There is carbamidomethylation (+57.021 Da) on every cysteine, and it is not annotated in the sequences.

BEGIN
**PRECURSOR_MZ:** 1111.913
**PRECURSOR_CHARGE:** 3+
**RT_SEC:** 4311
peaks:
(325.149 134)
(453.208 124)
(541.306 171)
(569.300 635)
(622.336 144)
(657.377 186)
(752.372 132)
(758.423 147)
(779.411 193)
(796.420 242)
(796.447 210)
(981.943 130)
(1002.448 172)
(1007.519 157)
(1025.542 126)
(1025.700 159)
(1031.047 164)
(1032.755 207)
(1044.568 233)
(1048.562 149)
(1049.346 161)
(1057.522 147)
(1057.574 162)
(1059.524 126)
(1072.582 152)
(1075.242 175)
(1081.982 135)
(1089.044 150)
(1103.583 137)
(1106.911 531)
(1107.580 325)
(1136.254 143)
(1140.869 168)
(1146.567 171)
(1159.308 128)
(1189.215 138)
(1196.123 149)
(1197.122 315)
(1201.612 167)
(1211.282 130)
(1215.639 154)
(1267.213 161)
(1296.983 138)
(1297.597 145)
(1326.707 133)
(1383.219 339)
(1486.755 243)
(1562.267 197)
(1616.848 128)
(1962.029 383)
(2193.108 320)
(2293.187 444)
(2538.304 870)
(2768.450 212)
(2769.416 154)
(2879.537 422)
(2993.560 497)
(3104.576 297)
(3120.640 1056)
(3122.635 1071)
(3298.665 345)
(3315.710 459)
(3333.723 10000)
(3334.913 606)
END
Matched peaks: 1072.582 = y9; 622.336 = y11^2; 1486.755 = y14; 2193.108 = y20; 1146.567 = y21^2; 1196.123 = y22^2; 2538.304 = y23; 1383.219 = y25^2; 3120.640 = y28; 569.300 = b5; 796.420 = b7; 1962.029 = b18; 325.149 = b3-NH3; 779.411 = b7-NH3; 1025.542 = b9-NH3; 541.306 = a5; 3333.723 = precursor
Top candidate: NVQNINLFVVDEVHLIGGENGPVLEVICSR [90%]
Mods: only the fixed ones
Formula: C146H237N41O46S
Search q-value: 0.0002
Source protein: U5 small nuclear ribonucleoprotein 200 kDa helicase (SNRNP200, O75643)
Residues: 1444-1473
Order taken from the database: N1-V2, Q3-I5, N6-L7, D11-I16, N20-G21, P22-R30

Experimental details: Sample organism: Homo sapiens. Recorded for this sample: strain: FreeStyle 293-F; material: cells; treatment: biotinylated GCGR agonist; dose: 1 µM; time: 10 min. The digesting enzyme was trypsin.